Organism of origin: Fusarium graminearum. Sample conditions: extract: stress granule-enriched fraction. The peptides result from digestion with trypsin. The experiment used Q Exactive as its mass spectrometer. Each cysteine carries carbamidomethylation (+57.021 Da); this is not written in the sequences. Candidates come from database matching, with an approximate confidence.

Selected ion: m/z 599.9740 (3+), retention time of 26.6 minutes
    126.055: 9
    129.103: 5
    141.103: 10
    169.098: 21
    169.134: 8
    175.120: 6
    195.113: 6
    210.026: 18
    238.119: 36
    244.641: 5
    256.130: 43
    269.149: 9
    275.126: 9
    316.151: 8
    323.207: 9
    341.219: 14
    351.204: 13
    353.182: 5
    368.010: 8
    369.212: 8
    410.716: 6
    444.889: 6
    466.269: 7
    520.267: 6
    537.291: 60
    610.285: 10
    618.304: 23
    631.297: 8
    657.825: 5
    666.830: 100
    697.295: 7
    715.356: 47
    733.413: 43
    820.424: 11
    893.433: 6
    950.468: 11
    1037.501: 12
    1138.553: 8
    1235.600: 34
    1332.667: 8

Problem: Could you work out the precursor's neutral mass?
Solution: With 1.00728 as the proton mass, (m/z − 1.00728) × 3 = 1796.900 Da.

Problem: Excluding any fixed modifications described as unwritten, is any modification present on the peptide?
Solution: None.

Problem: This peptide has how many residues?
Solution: Residue count: 18.

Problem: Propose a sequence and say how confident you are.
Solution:
  PASIPPPTSGCPVPHGAR [0.99]

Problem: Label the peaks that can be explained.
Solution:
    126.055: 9 ?
    129.103: 5 ?
    141.103: 10 a2
    169.098: 21 b2
    169.134: 8 ?
    175.120: 6 y1
    195.113: 6 internal-PP
    210.026: 18 ?
    238.119: 36 b3-18
    244.641: 5 ?
    256.130: 43 b3
    269.149: 9 y5^2
    275.126: 9 ?
    316.151: 8 ?
    323.207: 9 ?
    341.219: 14 a4
    351.204: 13 b4-18
    353.182: 5 ?
    368.010: 8 ?
    369.212: 8 b4
    410.716: 6 ?
    444.889: 6 ?
    466.269: 7 b5
    520.267: 6 y5-17
    537.291: 60 y5
    610.285: 10 ?
    618.304: 23 y12^2
    631.297: 8 ?
    657.825: 5 y13-18^2
    666.830: 100 y13^2
    697.295: 7 ?
    715.356: 47 y14^2
    733.413: 43 y7
    820.424: 11 ?
    893.433: 6 ?
    950.468: 11 y9
    1037.501: 12 y10
    1138.553: 8 y11
    1235.600: 34 y12
    1332.667: 8 ?

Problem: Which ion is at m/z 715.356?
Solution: At m/z 715.356 the ion is y14^2, which denotes the last 14 residues (PPPTSGCPVPHGAR), charge 2+.